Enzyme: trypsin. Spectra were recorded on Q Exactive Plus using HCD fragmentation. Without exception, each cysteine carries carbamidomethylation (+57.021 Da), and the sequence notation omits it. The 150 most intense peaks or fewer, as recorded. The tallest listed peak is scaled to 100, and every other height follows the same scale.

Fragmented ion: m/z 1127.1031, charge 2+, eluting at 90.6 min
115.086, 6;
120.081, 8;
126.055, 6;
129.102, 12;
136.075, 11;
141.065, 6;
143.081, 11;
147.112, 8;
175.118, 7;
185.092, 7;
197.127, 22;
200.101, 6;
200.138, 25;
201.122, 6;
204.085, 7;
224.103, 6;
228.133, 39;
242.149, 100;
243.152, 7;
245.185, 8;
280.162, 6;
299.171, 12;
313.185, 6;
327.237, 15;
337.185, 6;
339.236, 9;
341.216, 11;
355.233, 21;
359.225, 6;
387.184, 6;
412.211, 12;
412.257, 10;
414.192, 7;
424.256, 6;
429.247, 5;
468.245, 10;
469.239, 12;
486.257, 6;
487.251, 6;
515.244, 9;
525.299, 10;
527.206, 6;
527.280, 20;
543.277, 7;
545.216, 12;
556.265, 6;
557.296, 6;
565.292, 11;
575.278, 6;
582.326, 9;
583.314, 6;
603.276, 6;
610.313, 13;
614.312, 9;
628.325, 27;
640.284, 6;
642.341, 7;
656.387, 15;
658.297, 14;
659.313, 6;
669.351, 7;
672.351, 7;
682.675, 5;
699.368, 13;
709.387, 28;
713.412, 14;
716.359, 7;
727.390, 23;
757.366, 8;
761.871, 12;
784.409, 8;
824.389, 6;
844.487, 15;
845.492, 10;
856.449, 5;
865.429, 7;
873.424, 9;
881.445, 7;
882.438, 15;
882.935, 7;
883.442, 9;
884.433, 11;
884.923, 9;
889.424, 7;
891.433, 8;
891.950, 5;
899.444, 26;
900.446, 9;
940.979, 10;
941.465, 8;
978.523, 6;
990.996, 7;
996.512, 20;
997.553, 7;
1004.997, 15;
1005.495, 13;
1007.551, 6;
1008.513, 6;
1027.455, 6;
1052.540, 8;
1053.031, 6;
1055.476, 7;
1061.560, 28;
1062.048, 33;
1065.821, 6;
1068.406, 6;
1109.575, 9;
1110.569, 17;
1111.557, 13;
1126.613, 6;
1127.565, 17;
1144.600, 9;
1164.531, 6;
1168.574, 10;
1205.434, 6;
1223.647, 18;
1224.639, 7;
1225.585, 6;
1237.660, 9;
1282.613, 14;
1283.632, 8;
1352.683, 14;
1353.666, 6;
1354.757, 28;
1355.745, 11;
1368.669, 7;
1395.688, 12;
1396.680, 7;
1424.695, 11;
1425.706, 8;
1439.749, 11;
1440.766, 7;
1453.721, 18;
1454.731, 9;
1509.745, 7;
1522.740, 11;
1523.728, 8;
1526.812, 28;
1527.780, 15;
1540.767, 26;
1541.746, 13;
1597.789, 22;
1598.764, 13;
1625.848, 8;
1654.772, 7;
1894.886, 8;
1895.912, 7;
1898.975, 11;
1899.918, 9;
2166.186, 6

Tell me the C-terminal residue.
That is leucine or isoleucine (L/I).

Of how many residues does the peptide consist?
Residue count: 23.

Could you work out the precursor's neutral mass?
2252.192 Da, from (m/z − 1.00728) × 2.

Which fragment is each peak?
115.086	a2+
143.081	b2+
185.092	int(PS)
200.138	int(LN-CO)
201.122	int(TV)
228.133	int(LN)
242.149	b3+
243.152	b3+ iso1
245.185	y2+
327.237	a4+
339.236	int(PLK)
341.216	y3-H2O+
355.233	b4+
359.225	y3+
387.184	int(IGDT)
412.257	b5+
525.299	int(PSLNI)
527.280	b6+
610.313	b7-H2O+
628.325	b7+
642.341	int(PLKDTS)
656.387	y6+
669.351	y13-NH3++
709.387	b8-H2O+
713.412	y7+
727.390	b8+
761.871	b16-H2O++
784.409	b9+
881.445	b10-H2O+
882.438	b19-H2O++
882.935	b19-H2O++ iso1
883.442	b19-H2O++ iso2
891.433	b19++
899.444	b10+
900.446	b10+ iso1
940.979	y19-H2O++
941.465	y19-NH3++
996.512	b11+
1004.997	b21++
1005.495	b21++ iso1
1052.540	b22-H2O++
1061.560	b22++
1109.575	b12+
1144.600	y11+
1237.660	b13+
1352.683	b14+
1354.757	y13+
1453.721	b15+
1454.731	b15+ iso1
1509.745	y15-NH3+
1522.740	b16-H2O+
1526.812	y15+
1540.767	b16+
1597.789	b17+
1625.848	y16+
1898.975	y19+

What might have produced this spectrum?
1) AAVIGDTVGDPLKDTSGPSLNIL: 0.99

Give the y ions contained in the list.
y2, y3, y6, y7, y11, y13, y15, y16 and y19.

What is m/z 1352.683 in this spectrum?
What appears at m/z 1352.683 is b14+, namely the first 14 residues (AAVIGDTVGDPLKD), charge 1+.